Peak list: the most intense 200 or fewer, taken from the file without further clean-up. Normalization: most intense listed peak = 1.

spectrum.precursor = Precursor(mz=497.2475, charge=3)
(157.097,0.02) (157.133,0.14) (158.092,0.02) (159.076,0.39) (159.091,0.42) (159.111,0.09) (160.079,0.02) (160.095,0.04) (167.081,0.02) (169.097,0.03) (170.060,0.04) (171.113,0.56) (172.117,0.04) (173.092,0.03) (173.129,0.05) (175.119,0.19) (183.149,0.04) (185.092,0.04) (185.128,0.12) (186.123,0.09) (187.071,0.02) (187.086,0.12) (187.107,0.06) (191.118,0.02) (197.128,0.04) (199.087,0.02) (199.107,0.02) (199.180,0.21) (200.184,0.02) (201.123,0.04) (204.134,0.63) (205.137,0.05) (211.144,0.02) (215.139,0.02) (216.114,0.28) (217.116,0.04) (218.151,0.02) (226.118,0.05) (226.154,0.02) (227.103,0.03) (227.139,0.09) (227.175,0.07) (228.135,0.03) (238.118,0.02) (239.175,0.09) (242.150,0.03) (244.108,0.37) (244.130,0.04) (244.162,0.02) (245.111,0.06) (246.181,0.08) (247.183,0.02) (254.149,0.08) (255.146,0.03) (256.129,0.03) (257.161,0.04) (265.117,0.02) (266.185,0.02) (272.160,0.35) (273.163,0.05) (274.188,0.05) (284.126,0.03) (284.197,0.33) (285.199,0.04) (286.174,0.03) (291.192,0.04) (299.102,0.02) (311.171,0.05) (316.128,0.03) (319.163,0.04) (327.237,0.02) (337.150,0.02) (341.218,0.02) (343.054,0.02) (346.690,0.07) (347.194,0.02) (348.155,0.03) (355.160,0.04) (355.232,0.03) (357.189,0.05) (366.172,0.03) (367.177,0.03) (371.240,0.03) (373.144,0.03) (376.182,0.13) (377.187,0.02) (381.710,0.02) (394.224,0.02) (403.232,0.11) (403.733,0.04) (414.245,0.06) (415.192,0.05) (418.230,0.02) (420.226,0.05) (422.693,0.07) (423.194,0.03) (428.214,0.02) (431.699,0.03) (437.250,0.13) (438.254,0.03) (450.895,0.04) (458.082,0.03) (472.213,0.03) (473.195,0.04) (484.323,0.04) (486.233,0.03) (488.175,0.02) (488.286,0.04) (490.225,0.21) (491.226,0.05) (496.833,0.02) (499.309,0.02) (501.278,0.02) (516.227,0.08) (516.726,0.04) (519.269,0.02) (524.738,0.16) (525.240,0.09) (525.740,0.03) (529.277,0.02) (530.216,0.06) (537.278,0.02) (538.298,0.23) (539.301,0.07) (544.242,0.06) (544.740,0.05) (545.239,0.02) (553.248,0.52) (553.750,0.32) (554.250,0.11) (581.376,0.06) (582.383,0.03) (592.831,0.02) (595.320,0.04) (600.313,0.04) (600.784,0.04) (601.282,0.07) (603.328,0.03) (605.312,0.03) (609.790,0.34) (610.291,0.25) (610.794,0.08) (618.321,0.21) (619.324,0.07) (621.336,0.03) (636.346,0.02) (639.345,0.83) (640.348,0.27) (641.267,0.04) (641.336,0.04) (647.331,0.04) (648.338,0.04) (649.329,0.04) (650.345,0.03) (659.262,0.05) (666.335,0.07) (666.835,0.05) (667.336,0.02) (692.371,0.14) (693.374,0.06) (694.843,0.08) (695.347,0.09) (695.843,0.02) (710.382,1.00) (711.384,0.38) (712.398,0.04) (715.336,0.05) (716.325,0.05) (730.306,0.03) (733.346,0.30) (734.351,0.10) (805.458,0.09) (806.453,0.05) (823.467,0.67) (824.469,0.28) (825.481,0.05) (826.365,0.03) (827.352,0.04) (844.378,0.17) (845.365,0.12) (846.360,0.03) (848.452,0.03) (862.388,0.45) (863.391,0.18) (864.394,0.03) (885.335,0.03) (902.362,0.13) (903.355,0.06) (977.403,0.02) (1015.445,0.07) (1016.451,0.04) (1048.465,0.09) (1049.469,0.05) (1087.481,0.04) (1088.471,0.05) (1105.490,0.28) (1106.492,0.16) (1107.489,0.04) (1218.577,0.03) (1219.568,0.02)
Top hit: TGLLGWEDKNGDGK [0.99]
Formula: C64H100N18O23 | Calculated monoisotopic mass: 1488.7209 Da | Backbone bonds with an ion: 12 of 13 | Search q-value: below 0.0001 | Taxon: Ruegeria pomeroyi | Precursor neutral mass: 1488.721 Da
Fragment ions:
| m/z | ion |
|---|---|
| 204.134 | y2 |
| 319.163 | y3 |
| 376.182 | y4 |
| 490.225 | y5 |
| 618.321 | y6 |
| 733.346 | y7 |
| 367.177 | y7(2+) |
| 862.388 | y8 |
| 431.699 | y8(2+) |
| 1048.465 | y9 |
| 524.738 | y9(2+) |
| 1105.490 | y10 |
| 553.248 | y10(2+) |
| 1218.577 | y11 |
| 609.790 | y11(2+) |
| 666.335 | y12(2+) |
| 694.843 | y13(2+) |
| 159.076 | b2 |
| 272.160 | b3 |
| 186.123 | y2-18 |
| 187.107 | y2-17 |
| 472.213 | y5-18 |
| 473.195 | y5-17 |
| 600.313 | y6-18 |
| 715.336 | y7-18 |
| 716.325 | y7-17 |
| 844.378 | y8-18 |
| 845.365 | y8-17 |
| 422.693 | y8-18(2+) |
| 516.227 | y9-17(2+) |
| 1087.481 | y10-18 |
| 1088.471 | y10-17 |
| 544.242 | y10-18(2+) |
| 600.784 | y11-18(2+) |
| 254.149 | b3-18 |
| 244.162 | a3 |
| 171.113 | int(GL) |
| 199.180 | int(LL-28) |
| 216.114 | int(GW-28) |
| 227.175 | int(LL) |
| 244.108 | int(GW) |
| 244.130 | int(DK) |
| 284.197 | int(GLL) |
| 316.128 | int(WE) |
| 341.218 | int(GLLG) |
| 357.189 | int(LGW) |
| 415.192 | int(DKNG) |
| 486.233 | int(LGWE) |
| 488.175 | int(GWED) |
| 159.091 | immonium W |
| 160.079 | b2 isotope |
| 160.095 | immonium W isotope |
| 172.117 | int(GL) isotope |
| 200.184 | int(LL-28) isotope |
| 205.137 | y2 isotope |
| 217.116 | int(GW-28) isotope |
| 245.111 | int(GW) isotope |
| 273.163 | b3 isotope |
| 285.199 | int(GLL) isotope |
| 377.187 | y4 isotope |
| 423.194 | y8-18(2+) isotope |
| 491.226 | y5 isotope |
| 516.726 | y9-17(2+) isotope |
| 525.240 | y9(2+) isotope |
| 525.740 | y9(2+) 2nd isotope |
| 544.740 | y10-18(2+) isotope |
| 545.239 | y10-18(2+) 2nd isotope |
| 553.750 | y10(2+) isotope |
| 554.250 | y10(2+) 2nd isotope |
| 610.291 | y11(2+) isotope |
| 610.794 | y11(2+) 2nd isotope |
| 619.324 | y6 isotope |
| 666.835 | y12(2+) isotope |
| 667.336 | y12(2+) 2nd isotope |
| 695.347 | y13(2+) isotope |
| 695.843 | y13(2+) 2nd isotope |
| 734.351 | y7 isotope |
| 863.391 | y8 isotope |
| 864.394 | y8 2nd isotope |
| 1049.469 | y9 isotope |
| 1106.492 | y10 isotope |
| 1107.489 | y10 2nd isotope |
Further peaks fit a co-eluting peptide: QGHTIVPSSPLVPR [z=3] - y1 175.119, y3 371.240, y4 484.323, b5 537.278, y5 581.376, b6 636.346

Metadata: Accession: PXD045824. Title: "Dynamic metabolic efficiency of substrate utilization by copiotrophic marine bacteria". The study covers Alteromonas macleodii and Ruegeria pomeroyi DSS-3. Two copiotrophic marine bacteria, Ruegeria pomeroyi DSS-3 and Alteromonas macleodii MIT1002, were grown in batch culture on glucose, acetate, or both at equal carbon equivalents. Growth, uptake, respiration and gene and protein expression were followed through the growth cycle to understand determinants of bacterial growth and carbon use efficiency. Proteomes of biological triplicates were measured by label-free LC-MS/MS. Experimental condition: strain: DSS-3; material: cells; medium: acetate. The protein sample was treated with trypsin for digestion. The peptides were measured on Orbitrap Fusion.